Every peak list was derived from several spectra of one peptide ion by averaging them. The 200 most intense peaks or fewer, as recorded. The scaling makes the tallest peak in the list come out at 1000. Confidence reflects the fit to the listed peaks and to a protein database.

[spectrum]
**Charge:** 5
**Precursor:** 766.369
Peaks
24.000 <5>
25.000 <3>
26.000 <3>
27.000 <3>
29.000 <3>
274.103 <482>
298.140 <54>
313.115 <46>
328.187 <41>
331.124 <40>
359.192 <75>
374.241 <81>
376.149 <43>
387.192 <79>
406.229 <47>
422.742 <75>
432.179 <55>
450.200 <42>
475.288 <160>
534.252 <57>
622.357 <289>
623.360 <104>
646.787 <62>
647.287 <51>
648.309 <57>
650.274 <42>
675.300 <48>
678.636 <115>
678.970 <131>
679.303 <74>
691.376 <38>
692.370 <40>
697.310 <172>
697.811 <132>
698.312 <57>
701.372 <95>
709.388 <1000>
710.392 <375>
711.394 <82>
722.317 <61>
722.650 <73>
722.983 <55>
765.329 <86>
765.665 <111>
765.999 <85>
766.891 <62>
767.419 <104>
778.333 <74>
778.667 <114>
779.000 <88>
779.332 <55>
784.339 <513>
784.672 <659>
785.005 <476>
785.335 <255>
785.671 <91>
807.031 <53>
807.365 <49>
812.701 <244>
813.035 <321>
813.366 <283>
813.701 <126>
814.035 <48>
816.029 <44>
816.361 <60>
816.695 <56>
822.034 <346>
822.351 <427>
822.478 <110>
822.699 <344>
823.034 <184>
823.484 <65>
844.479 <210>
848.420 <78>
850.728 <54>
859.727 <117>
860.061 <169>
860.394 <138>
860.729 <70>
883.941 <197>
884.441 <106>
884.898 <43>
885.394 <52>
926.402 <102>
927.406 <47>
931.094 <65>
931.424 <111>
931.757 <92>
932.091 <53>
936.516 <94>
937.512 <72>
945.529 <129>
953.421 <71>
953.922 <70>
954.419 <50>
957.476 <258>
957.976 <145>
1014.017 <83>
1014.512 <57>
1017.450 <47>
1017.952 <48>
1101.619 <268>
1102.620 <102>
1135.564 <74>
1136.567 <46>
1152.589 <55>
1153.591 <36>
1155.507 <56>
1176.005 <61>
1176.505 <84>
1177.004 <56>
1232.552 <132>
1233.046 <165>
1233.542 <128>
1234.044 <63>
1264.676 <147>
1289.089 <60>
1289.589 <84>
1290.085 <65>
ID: VYRNDYDQTHTPMFHQMEGLIVDTNISFTNLK (99%)
Mods: none
Chemical formula: C169H255N45O53S2
Monoisotopic mass: 3826.8083 Da
Share of listed intensity explained: 58%
Protein's organism: Escherichia coli
Identified fragments: [(313.115, "int(DTN-H2O)"), (328.187, "int(IVD)"), (331.124, "int(DTN)"), (374.241, "y3+"), (450.200, "int(SFTN)"), (475.288, "y4+"), (622.357, "y5+"), (623.360, "y5+ isotope"), (646.787, "b10++"), (647.287, "b10++ isotope"), (648.309, "b5+"), (678.636, "b16+++"), (678.970, "b16+++ isotope"), (679.303, "b16+++ 2nd isotope"), (691.376, "y6-H2O+"), (697.310, "b11++"), (697.811, "b11++ isotope"), (698.312, "b11++ 2nd isotope"), (709.388, "y6+"), (710.392, "y6+ isotope"), (711.394, "y6+ 2nd isotope"), (722.317, "b17+++"), (722.650, "b17+++ isotope"), (722.983, "b17+++ 2nd isotope"), (784.339, "b19+++"), (784.672, "b19+++ isotope"), (785.005, "b19+++ 2nd isotope"), (785.335, "b19+++ 3rd isotope"), (822.034, "b20+++"), (822.478, "y7+"), (823.484, "y7+ isotope"), (859.727, "b21+++"), (860.061, "b21+++ isotope"), (860.394, "b21+++ 2nd isotope"), (860.729, "b21+++ 3rd isotope"), (884.898, "b14++"), (885.394, "b14++ isotope"), (926.402, "b7+"), (927.406, "b7+ isotope"), (931.094, "b23+++"), (931.424, "b23+++ isotope"), (931.757, "b23+++ 2nd isotope"), (932.091, "b23+++ 3rd isotope"), (936.516, "y8+"), (937.512, "y8+ isotope"), (953.421, "b15++"), (953.922, "b15++ isotope"), (954.419, "b15++ 2nd isotope"), (1017.450, "b16++"), (1017.952, "b16++ isotope"), (1135.564, "y10-NH3+"), (1136.567, "y10-NH3+ isotope"), (1152.589, "y10+"), (1153.591, "y10+ isotope"), (1155.507, "b9+"), (1176.005, "b19++"), (1176.505, "b19++ isotope"), (1177.004, "b19++ 2nd isotope"), (1232.552, "b20++"), (1233.046, "b20++ isotope"), (1233.542, "b20++ 2nd isotope"), (1234.044, "b20++ 3rd isotope"), (1289.089, "b21++"), (1289.589, "b21++ isotope"), (1290.085, "b21++ 2nd isotope")]

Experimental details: The biological source of the sample is Escherichia coli. Peptide fragmentation: HCD.